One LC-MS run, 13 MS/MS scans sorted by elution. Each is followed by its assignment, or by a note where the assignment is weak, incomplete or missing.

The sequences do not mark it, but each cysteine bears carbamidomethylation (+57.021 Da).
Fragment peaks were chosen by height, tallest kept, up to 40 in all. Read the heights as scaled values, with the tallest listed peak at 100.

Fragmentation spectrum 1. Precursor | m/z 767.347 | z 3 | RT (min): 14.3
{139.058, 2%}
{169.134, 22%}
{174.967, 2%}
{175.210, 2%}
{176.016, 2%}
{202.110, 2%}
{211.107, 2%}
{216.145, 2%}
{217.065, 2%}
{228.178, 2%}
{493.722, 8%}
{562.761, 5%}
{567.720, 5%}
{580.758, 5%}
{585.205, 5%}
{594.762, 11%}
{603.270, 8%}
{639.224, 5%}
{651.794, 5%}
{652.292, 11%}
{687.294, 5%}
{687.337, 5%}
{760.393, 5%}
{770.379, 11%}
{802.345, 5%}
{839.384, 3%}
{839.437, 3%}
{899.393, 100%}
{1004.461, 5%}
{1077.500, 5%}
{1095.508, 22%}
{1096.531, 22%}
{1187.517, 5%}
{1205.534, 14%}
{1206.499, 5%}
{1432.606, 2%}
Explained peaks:
a2: 228.18
b9-H2O^2+: 493.72
b11-NH3^2+: 594.76
b11^2+: 603.27
b12^2+: 651.79
b7: 770.38
y6: 802.35
y7: 899.39
b9: 1004.46
y9-H2O: 1077.50
y9: 1095.51
b11-H2O: 1187.52
b11: 1205.53
Peptide matches:
* RVDPSSQSM[+15.9949]SNPVPDYYGER (fairly high)
Bonds covered: 6 of 19; Order not fixed by the main ion series: R1-Q7, S8-M9, S10-N11, D15-R20

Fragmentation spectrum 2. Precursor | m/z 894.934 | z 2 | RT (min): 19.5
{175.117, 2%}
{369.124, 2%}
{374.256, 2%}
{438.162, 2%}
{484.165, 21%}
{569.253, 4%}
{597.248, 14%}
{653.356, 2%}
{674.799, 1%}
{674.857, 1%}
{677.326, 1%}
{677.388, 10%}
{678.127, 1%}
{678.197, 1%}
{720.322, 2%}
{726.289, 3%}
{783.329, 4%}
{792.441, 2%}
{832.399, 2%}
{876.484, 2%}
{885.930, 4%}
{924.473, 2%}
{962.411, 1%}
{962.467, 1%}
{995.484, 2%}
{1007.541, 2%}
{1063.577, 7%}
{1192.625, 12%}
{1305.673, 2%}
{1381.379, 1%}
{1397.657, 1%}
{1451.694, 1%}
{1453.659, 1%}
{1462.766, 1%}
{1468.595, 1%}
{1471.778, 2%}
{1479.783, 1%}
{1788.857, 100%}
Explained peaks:
y1: 175.12
y3: 374.26
b5: 484.17
a6: 569.25
b6: 597.25
y12^2+: 653.36
y6: 677.39
b7: 726.29
b8: 783.33
precursor-H2O^2+: 885.93
y10: 1063.58
y11: 1192.63
precursor: 1788.86
Peptide matches:
* [-17.0265]-QGEADIEGLTDTTTAKR (fairly high)
Bonds covered: 7 of 16; Order not fixed by the main ion series: Q1-D5, L9-D11, A15-K16

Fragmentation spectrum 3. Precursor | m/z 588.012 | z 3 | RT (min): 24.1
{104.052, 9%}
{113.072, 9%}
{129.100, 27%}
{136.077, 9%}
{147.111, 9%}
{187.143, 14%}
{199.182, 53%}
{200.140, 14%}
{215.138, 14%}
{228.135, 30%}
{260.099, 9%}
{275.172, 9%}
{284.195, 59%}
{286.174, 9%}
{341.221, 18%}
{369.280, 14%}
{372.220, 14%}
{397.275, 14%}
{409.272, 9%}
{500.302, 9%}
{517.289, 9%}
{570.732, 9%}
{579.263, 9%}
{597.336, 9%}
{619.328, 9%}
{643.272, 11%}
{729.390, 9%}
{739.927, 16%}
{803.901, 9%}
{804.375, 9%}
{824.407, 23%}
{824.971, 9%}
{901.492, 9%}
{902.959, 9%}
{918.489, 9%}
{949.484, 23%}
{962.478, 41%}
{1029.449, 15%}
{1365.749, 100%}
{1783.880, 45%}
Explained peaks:
y1-H2O: 129.10
y1: 147.11
int. GIG: 228.14
y3: 275.17
b3: 284.20
y4: 372.22
b4: 397.28
y12-H2O^2+: 597.34
y15^2+: 739.93
y17^2+: 824.97
y14: 1365.75
Peptide matches:
* IGLIPGDGIGREVIPAGK (fairly high)
Bonds covered: 6 of 17; Order not fixed by the main ion series: G2-L3, P5-I14, A16-G17

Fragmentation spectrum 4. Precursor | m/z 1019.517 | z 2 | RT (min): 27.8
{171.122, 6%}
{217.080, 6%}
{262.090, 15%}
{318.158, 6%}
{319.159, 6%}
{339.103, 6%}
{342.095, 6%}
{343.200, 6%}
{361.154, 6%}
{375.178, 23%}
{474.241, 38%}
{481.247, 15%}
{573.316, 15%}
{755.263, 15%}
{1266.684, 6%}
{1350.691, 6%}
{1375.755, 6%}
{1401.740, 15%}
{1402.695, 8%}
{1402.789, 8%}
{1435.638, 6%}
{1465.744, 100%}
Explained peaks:
b2: 262.09
int. GSVV: 343.20
b3: 375.18
b4: 474.24
y4: 481.25
b5: 573.32
y13-H2O: 1350.69
b13: 1401.74
y14: 1465.74
Peptide matches:
* NM[+15.9949]IVVPEM[+15.9949]IGSVVGVYNGK (low)

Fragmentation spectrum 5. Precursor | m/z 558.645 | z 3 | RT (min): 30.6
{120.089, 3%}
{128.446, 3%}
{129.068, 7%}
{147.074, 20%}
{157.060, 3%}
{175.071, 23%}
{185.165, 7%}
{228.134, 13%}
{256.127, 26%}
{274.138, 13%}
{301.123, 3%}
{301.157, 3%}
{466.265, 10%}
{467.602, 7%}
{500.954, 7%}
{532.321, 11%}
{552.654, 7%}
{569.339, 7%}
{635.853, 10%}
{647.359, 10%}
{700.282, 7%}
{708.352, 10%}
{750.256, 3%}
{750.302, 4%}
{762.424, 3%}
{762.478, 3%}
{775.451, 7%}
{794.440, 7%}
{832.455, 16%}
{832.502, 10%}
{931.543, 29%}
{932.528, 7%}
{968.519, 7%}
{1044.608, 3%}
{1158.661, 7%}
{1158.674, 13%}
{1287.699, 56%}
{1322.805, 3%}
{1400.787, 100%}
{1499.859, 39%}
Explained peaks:
a2: 147.07
b2-H2O: 157.06
b2: 175.07
int. NI: 228.13
b3-H2O: 256.13
b3: 274.14
y8^2+: 466.27
y12^3+: 467.60
y4: 532.32
y11-NH3^2+: 635.85
y5: 647.36
y6: 775.45
y7: 832.46
y8: 931.54
y9: 1044.61
y10: 1158.66
y11: 1287.70
y12: 1400.79
y13: 1499.86
Peptide matches:
* SSVLENIVGKDFLPR (high)
Bonds covered: 10 of 14; Order not fixed by the main ion series: F12-R15

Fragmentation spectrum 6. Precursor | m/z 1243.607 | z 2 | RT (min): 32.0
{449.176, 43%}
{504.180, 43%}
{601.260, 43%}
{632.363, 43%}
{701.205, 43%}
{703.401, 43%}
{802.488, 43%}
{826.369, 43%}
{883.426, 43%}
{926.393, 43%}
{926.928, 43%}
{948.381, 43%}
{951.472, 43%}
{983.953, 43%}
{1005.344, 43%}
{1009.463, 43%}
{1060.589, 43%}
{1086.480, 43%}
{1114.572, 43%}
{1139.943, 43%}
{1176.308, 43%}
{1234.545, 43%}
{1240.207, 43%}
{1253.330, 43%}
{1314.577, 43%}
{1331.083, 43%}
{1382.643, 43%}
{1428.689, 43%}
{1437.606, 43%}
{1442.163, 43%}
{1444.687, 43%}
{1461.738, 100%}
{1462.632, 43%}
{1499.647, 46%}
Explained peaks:
int. DVCE: 504.18
b6: 601.26
y6: 632.36
y7: 703.40
b12: 1314.58
y14: 1461.74
Peptide matches:
* AKGDNDPLDVCEIGEAVATVGEVK (low)

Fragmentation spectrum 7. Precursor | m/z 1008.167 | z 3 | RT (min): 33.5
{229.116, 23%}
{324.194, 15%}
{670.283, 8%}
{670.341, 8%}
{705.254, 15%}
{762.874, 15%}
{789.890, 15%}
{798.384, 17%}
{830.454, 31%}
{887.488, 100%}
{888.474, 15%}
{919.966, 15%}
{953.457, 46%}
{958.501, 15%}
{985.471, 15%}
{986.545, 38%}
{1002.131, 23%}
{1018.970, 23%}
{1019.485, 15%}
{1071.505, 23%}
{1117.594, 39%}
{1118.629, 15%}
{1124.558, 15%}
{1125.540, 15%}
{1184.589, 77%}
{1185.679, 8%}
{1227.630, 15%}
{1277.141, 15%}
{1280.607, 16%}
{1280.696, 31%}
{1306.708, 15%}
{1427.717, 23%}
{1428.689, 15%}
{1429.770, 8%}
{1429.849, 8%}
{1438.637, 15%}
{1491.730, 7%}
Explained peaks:
b2: 229.12
b3-H2O: 324.19
b13^2+: 762.87
b14-NH3^2+: 789.89
b14^2+: 798.38
y8: 830.45
y9: 887.49
y17^2+: 919.97
b16^2+: 953.46
y10: 986.55
b17^2+: 1018.97
b9: 1071.51
y11: 1117.59
b20^2+: 1125.54
b10: 1184.59
y13: 1427.72
Peptide matches:
* EVLEGKYDHLPENAFYMVGGIEDVVAK (fairly high)
Bonds covered: 10 of 26; Order not fixed by the main ion series: E1-V2, L3-H9, P11-N13, F15-Y16, I21-K27

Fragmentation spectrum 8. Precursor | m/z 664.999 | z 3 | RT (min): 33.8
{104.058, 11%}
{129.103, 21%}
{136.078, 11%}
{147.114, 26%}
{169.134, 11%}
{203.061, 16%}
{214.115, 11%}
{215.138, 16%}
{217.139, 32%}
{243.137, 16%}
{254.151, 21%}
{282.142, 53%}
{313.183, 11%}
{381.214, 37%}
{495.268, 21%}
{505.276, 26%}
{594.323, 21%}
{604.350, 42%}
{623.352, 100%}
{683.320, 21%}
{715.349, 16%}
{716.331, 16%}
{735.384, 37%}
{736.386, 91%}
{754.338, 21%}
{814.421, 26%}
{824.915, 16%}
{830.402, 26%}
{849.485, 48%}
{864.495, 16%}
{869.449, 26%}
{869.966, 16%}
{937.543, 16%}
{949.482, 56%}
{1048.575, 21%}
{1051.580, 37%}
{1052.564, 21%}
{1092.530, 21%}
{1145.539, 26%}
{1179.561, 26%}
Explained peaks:
y1-H2O: 129.10
y1: 147.11
a2: 217.14
y4: 505.28
y5: 604.35
b7: 715.35
y6: 735.38
b8: 814.42
y9: 1092.53
y10: 1179.56
Peptide matches:
* IMDQGGLVSDEIMVNMIK (fairly high)
Bonds covered: 7 of 17; Order not fixed by the main ion series: I1-L7, D10-I12, N15-I17

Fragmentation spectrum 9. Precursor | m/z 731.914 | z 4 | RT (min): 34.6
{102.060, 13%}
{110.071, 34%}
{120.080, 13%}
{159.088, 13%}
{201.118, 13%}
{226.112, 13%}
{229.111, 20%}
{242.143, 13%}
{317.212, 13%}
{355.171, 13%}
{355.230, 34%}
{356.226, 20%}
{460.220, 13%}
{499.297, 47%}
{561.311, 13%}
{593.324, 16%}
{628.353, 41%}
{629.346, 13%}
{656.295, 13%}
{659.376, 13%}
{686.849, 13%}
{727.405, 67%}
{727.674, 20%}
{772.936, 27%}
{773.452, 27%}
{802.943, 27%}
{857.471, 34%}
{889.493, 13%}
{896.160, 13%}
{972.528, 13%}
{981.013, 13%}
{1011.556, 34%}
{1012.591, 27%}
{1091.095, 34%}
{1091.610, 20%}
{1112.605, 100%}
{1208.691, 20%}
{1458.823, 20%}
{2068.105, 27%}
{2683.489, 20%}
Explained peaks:
Imm-H: 110.07
b3: 355.23
y4: 499.30
y6: 727.41
b15-H2O^2+: 772.94
y25^3+: 857.47
y10: 1011.56
b22-NH3^2+: 1091.10
y11: 1112.61
b21-NH3: 2068.11
y26: 2683.49
Peptide matches:
* QLLPSIRDGDLLGLAHITGGGLVENIPR (fairly high)
Bonds covered: 6 of 27; Order not fixed by the main ion series: Q1-L2, P4-I17, G19-L22, V23-E24, N25-R28

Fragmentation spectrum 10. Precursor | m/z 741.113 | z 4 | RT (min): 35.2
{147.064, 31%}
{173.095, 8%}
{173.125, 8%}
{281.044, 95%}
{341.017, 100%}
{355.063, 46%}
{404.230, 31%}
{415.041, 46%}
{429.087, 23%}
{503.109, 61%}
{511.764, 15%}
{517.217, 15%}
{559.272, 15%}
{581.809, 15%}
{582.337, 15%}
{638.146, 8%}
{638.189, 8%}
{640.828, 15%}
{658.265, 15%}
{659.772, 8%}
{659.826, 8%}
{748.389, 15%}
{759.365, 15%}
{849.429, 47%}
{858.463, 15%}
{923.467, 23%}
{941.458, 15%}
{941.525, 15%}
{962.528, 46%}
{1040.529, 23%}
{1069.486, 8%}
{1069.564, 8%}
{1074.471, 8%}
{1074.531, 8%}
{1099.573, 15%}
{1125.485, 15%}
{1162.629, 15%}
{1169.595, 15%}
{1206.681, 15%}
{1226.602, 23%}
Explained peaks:
y4: 404.23
b9-H2O^2+: 511.76
y7: 748.39
y8: 849.43
b8-H2O: 923.47
b8: 941.46
y9: 962.53
b9: 1040.53
b10: 1169.60
b11: 1226.60
Peptide matches:
* LSLHEPYTVEGVEADDLMLTACLAASR (fairly high)
Bonds covered: 8 of 26; Order not fixed by the main ion series: L1-T8, V12-M18, A21-L23, A24-R27

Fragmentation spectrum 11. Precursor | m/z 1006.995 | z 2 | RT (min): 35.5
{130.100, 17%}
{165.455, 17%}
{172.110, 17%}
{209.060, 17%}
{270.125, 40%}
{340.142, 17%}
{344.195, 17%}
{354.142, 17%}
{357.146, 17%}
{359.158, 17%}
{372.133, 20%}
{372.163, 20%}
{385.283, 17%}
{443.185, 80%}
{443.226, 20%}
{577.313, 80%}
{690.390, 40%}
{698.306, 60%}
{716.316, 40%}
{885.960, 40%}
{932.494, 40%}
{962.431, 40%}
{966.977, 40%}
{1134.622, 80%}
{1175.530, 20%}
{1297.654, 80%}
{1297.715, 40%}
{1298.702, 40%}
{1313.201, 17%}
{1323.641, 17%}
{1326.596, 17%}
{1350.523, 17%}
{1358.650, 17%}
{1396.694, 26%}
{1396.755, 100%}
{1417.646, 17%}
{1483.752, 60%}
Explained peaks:
b3-H2O: 354.14
b4: 443.19
y6: 690.39
b7-H2O: 698.31
b7: 716.32
y8: 932.49
b9-H2O: 962.43
y10: 1134.62
y11: 1297.65
y12: 1396.76
y13: 1483.75
Peptide matches:
* NEQASSVYTTELIADMIK (fairly high)
Bonds covered: 7 of 17; Order not fixed by the main ion series: N1-A4, E11-L12, I13-K18

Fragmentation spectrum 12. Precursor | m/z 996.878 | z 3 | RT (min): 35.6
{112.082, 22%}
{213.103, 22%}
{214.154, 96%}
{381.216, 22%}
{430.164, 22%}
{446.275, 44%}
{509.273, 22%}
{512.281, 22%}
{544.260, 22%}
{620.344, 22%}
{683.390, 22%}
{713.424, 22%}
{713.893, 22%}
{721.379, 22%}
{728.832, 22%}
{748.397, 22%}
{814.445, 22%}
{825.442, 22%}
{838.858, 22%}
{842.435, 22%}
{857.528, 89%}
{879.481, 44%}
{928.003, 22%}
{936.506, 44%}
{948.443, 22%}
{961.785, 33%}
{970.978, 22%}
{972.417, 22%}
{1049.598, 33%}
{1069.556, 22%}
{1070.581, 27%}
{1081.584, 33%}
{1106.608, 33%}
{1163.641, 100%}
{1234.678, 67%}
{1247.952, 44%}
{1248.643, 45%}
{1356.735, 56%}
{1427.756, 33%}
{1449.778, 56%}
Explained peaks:
y3: 381.22
y4: 509.27
b7: 713.42
b14^2+: 713.89
y8: 879.48
y9: 936.51
y10: 1049.60
b11: 1070.58
y11: 1106.61
y12: 1163.64
y13: 1234.68
y16: 1449.78
Peptide matches:
* ALKTADLTAGQWVAISGAAGGLGSLAVQYAK (fairly high)
Bonds covered: 12 of 30; Order not fixed by the main ion series: A1-L7, T8-Q11, W12-A14, S16-A18, S24-V27, Y29-K31

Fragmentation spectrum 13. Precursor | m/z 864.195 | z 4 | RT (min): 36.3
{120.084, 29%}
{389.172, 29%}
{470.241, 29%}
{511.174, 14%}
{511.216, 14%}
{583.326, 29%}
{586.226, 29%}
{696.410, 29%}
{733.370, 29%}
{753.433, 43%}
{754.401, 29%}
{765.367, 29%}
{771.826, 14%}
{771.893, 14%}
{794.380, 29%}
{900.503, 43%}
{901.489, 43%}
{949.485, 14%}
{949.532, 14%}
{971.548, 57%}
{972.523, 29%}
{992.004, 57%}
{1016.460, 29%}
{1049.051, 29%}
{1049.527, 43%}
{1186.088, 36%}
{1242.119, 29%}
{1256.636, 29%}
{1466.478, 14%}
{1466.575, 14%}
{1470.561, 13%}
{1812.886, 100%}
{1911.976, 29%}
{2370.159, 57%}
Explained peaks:
Imm-F: 120.08
y4: 470.24
y5: 583.33
y6: 696.41
b22^3+: 733.37
y7: 753.43
y16^2+: 771.89
y8: 900.50
y9: 971.55
b19^2+: 992.00
b21^2+: 1049.05
b25^2+: 1242.12
b17: 1812.89
b18: 1911.98
b24: 2370.16
Peptide matches:
* IDAGMRPGASRPLDFLDVAGGTGDIAFGLLDHAK (fairly high)
Bonds covered: 12 of 33; Order not fixed by the main ion series: I1-D17, G23-D24, D31-K34

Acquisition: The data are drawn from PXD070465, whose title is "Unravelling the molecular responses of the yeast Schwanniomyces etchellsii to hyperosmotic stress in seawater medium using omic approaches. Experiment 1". Protease: trypsin. These spectra were measured on TripleTOF 6600+.